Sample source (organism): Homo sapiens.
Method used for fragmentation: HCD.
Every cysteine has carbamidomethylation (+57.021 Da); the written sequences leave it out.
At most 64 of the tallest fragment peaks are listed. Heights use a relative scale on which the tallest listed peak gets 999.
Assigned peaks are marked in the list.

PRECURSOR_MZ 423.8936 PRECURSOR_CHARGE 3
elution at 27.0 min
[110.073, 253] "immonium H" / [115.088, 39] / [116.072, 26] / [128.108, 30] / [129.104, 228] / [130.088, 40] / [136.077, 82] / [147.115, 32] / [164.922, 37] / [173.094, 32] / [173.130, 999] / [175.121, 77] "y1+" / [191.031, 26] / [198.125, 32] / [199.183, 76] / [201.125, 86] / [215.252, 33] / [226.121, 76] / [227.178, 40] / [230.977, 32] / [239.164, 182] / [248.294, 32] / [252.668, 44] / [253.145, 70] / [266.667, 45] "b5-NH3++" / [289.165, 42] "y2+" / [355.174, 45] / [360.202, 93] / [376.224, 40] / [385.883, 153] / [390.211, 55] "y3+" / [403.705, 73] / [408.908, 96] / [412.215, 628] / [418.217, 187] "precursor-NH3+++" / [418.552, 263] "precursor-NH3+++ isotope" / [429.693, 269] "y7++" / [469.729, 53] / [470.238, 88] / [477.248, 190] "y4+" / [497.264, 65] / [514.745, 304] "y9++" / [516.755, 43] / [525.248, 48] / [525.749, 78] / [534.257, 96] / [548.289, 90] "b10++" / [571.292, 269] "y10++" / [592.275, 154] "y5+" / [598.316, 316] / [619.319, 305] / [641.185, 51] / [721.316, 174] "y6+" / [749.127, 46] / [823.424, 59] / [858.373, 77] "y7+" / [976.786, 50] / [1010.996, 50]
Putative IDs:
- KLGIHEDSTNR	99%
Formula: C52H88N18O19 | Calculated monoisotopic mass: 1268.6473 Da | Precursor error: +9.2 ppm | Organism: Homo sapiens | Measured neutral mass: 1268.659 Da